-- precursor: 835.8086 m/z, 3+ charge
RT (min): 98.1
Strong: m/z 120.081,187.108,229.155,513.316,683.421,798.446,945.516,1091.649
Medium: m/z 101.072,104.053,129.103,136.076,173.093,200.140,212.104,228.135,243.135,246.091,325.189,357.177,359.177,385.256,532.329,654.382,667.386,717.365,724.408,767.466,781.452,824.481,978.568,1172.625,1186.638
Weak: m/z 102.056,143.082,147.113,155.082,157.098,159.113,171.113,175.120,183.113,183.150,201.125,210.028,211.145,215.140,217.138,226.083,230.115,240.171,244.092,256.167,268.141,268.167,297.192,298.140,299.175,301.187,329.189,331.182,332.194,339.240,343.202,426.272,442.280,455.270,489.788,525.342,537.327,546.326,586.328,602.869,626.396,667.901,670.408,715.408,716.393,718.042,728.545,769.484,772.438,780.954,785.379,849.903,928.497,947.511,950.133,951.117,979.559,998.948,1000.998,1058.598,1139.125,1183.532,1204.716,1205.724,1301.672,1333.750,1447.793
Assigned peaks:
immonium Q 101.072
immonium E 102.056
immonium F 120.081
int. GP 155.082
int. SV-CO 159.113
int. LG 171.113
int. LS-H2O 183.113
int. SV 187.108
int. NI-CO 200.140
int. LS 201.125
y2-H2O 211.145
int. GPG 212.104
int. EL-CO 215.140
int. EN-H2O 226.083
int. NI 228.135
y2 229.155
int. EL 243.135
int. EN 244.092
int. LGP 268.167
int. LGPG 325.189
b3 339.240
int. LEN 357.177
y3 385.256
b4 426.272
int. GIQR 455.270
b10 2+ 489.788
y4 513.316
b5 525.342
b11-H2O 2+ 537.327
b11 2+ 546.326
b12 2+ 602.869
y5 626.396
b6 654.382
b13 2+ 667.386
y6 683.421
b14-H2O 2+ 715.408
b14 2+ 724.408
b7 767.466
b15-NH3 2+ 772.438
b15 2+ 780.954
b15 2+ 13C 781.452
y7 798.446
b8 824.481
y8-NH3 928.497
y8 945.516
b10 978.568
y9 1058.598
b11 1091.649
b21 2+ 1139.125
y10 1172.625
b12 1204.716
b12 13C 1205.724
y11 1301.672
b13 1333.750
b14 1447.793
Proposed sequence: KPLSVELGPGILENIFDGIQRPL
Match probability: 99%
Modified residues: none
Share of listed intensity explained: 70%
Cleavages seen: 18 of 22
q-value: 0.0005
Neutral mass: 2504.404 Da
Termini: one end was not made by the enzyme
Order not fixed by the main ion series: K1-L3, P9-G10, P22-L23

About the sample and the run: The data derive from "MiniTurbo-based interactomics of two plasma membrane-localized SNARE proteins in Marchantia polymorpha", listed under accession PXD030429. Sampled organism(s): Marchantia polymorpha. Streptavidin or Myc-Trap pulldown, on-bead trypsin digestion, stage-tip desalting; nanoLC C18 (EASY-nLC) coupled to Q Exactive (Plus), DDA Top10/Top15 HCD. Protease used: trypsin. Setup: Q Exactive, HCD.